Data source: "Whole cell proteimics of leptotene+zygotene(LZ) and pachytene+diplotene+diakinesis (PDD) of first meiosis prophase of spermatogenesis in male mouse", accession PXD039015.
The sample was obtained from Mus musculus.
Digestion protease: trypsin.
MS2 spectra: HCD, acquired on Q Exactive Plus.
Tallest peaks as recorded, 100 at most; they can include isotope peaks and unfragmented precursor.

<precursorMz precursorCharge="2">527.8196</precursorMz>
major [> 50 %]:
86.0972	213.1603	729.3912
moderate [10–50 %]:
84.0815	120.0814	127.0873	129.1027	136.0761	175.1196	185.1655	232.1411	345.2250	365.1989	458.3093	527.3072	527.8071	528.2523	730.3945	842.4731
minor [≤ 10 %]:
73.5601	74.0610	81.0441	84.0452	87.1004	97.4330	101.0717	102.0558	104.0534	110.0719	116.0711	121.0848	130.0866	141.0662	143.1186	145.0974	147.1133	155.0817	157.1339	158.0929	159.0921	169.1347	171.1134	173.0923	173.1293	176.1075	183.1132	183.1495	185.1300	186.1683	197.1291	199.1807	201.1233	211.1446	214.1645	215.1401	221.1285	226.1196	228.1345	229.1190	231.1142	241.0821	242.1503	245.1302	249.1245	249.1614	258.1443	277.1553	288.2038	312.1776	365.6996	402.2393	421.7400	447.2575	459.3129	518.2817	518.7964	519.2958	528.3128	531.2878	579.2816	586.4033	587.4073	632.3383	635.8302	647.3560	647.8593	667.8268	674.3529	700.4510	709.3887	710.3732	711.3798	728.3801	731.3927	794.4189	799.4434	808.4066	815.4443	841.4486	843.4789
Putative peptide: IVIPTENIR
Estimated confidence: 99%
Other contenders: none
Chemical formula: C47H83N13O14
Error: +6.1 ppm
Explained intensity: 49%
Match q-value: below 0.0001
From protein: DNA polymerase alpha catalytic subunit (Pola1, P33609)
Measured neutral mass: 1053.625 Da
Residues the ladder does not order: I1-V2, E6-N7
Assigned peaks: 86.0972 L/I immonium, 729.3912 y6, 213.1603 b2, 185.1655 a2, 365.1989 y6++, 730.3945 y6 iso1, 842.4731 y7, 175.1196 y1, 84.0452 E-H2O immonium, 102.0558 E immonium, 365.6996 y6++ iso1, 632.3383 y5, 843.4789 y7 iso1, 87.1004 L/I immonium iso1, 531.2878 y4, 214.1645 b2 iso1, 74.0610 T immonium, 421.7400 y7++, 186.1683 a2 iso1, 183.1495 internal IP-CO, 228.1345 internal NI, 731.3927 y6 iso2, 211.1446 internal IP, 158.0929 y1-NH3, 288.2038 y2